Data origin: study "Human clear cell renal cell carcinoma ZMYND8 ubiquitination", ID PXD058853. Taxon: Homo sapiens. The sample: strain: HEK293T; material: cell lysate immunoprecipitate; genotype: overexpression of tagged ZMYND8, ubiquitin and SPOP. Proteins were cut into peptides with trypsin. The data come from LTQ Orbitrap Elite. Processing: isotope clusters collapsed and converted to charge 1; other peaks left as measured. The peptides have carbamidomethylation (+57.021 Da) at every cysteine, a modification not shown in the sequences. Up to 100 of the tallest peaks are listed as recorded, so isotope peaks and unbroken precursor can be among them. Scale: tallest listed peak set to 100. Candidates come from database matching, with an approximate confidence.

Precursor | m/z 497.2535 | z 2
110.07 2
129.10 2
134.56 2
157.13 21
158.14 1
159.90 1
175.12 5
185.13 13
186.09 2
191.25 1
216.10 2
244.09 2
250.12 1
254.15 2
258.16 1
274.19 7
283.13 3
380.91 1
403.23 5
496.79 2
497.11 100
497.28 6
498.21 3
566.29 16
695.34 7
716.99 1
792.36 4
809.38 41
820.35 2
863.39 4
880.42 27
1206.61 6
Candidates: {"IANEYEVR": "99%"}
Modified residues: none
Share of listed intensity explained: 53%
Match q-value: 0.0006
Protein's organism: Homo sapiens
Termini: one end was not made by the enzyme
Order not fixed by the main ion series: none
Identified fragments: 175.12 -> y1, 274.19 -> y2, 403.23 -> y3, 566.29 -> y4, 695.34 -> y5, 809.38 -> y6, 880.42 -> y7, 185.13 -> b2, 792.36 -> y6-NH3, 863.39 -> y7-NH3, 157.13 -> a2, 186.09 -> internal AN, 216.10 -> internal NE-CO, 244.09 -> internal NE, 158.14 -> a2 13C